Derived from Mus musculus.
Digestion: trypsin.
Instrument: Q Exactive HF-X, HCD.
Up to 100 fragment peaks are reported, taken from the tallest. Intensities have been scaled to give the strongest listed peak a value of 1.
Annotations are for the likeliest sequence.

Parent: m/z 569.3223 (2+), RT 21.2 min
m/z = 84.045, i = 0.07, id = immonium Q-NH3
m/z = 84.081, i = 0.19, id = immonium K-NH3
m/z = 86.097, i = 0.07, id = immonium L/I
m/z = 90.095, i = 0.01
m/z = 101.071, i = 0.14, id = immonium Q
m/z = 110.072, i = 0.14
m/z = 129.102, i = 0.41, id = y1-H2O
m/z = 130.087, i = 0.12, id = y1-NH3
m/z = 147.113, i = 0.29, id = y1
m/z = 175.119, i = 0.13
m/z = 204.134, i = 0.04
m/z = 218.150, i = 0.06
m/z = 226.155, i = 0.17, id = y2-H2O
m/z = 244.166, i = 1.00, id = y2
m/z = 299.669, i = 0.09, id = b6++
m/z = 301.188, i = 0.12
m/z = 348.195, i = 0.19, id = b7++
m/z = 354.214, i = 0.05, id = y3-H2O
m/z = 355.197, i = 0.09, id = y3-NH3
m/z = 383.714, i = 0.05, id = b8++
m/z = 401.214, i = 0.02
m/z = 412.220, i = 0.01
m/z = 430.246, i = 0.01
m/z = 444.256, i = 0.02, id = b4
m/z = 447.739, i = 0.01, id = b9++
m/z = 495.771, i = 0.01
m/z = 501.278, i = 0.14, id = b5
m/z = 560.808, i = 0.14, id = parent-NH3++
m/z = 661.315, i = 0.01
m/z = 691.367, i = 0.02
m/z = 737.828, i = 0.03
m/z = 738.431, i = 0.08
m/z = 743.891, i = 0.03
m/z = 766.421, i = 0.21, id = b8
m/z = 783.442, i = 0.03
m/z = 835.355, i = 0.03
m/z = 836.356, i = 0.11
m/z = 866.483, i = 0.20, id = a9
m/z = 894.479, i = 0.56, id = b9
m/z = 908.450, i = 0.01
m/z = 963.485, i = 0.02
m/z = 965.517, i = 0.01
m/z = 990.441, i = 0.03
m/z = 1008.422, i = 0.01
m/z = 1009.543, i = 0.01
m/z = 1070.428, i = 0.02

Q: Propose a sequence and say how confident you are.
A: {"RLSSGPPAQPK": "firm"}

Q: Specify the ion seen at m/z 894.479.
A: The peak at m/z 894.479 belongs to b9, i.e. the first 9 residues (RLSSGPPAQ), charge 1+.

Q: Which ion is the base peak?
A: You are looking at y2 at m/z 244.166, which corresponds to the last 2 residues (PK), charge 1+.

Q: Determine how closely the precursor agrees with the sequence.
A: Using the theoretical m/z of 569.3224, one obtains an error of -0.1 ppm.